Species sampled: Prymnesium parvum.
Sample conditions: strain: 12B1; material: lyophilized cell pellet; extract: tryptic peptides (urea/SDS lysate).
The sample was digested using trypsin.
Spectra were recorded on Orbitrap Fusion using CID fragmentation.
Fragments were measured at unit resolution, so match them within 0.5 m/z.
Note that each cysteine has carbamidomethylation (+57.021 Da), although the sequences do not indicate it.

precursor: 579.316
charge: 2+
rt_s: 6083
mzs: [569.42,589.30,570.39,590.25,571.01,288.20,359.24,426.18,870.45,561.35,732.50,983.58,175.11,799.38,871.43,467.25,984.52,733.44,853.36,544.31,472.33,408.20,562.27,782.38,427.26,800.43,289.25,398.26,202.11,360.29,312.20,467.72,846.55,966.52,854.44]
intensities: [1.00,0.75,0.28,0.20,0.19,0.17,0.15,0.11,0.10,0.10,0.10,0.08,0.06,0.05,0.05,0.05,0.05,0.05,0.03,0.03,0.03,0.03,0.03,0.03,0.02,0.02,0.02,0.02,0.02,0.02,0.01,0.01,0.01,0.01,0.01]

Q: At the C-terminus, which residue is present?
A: Arginine [R].

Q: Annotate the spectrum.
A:
175.11,y1 +R
288.20,y2 +L
359.24,y3 +A
472.33,y4 +L
569.42,y5 +P
732.50,y6 +Y
467.25,y8++ +SN
312.20,b3 +(-17.03)-QLS
426.18,b4 +N
589.30,b5 +Y
799.38,b7 +PL
870.45,b8 +A
983.58,b9 +L
408.20,b4-H2O
782.38,b7-NH3
853.36,b8-NH3
966.52,b9-NH3
398.26,a4
561.35,a5
360.29,y3 13C
427.26,b4 13C
590.25,b5 13C
733.44,y6 13C
800.43,b7 13C
854.44,b8-NH3 13C
871.43,b8 13C
984.52,b9 13C

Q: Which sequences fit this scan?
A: (-17.03)-QLSNYPLALR (prob. 99%)

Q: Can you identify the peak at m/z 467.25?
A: m/z 467.25 is y8++: the last 8 residues (SNYPLALR), charge 2+.